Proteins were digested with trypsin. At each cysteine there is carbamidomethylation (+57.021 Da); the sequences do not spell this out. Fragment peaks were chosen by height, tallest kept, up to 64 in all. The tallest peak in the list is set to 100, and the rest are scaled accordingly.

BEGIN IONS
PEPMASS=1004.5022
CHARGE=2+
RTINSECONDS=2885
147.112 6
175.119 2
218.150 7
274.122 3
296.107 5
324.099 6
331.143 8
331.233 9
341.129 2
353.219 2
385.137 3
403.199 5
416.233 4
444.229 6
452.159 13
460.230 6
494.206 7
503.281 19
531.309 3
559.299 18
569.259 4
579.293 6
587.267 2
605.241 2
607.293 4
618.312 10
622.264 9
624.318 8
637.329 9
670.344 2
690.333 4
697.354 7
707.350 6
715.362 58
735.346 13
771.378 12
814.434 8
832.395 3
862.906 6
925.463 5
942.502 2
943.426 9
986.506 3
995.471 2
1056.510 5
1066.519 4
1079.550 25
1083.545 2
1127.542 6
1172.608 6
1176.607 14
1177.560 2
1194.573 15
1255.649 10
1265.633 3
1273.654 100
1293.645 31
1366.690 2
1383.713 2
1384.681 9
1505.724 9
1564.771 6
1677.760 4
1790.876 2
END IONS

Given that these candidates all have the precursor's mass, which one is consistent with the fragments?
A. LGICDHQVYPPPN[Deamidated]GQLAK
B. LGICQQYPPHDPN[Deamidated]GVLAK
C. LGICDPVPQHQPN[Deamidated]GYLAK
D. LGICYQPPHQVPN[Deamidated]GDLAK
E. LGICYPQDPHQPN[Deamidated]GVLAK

D
Ion types: b and y; matched: 8 for A, 10 for B, 8 for C, 24 for D and 11 for E.

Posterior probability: 99%
Peaks accounted for: {"y1": 147.112, "y2": 218.150, "y3": 331.233, "y5": 503.281, "y6": 618.312, "y7": 715.362, "y8": 814.434, "y9": 942.502, "y10": 1079.550, "y11": 1176.607, "y12": 1273.654, "y12 2+": 637.329, "y14": 1564.771, "y15 2+": 862.906, "b4": 444.229, "b5": 607.293, "b6": 735.346, "b7": 832.395, "b9": 1066.519, "b10": 1194.573, "b11": 1293.645, "b13": 1505.724, "b15": 1677.760, "b16": 1790.876, "y7-H2O": 697.354, "y9-NH3": 925.463, "y12-H2O": 1255.649, "y13-H2O": 1383.713, "y13-NH3": 1384.681, "b10-NH3": 1177.560, "a4": 416.233, "a5": 579.293, "a6": 707.350, "int(IC)": 274.122, "int(CY-CO)": 296.107, "int(CY)": 324.099, "int(GIC)": 331.143, "int(PN[Deamidated]GD)": 385.137, "int(CYQ)": 452.159, "int(QPPH)": 460.230, "int(GICY)": 494.206, "int(PPHQV)": 559.299, "int(PN[Deamidated]GDLA)": 569.259}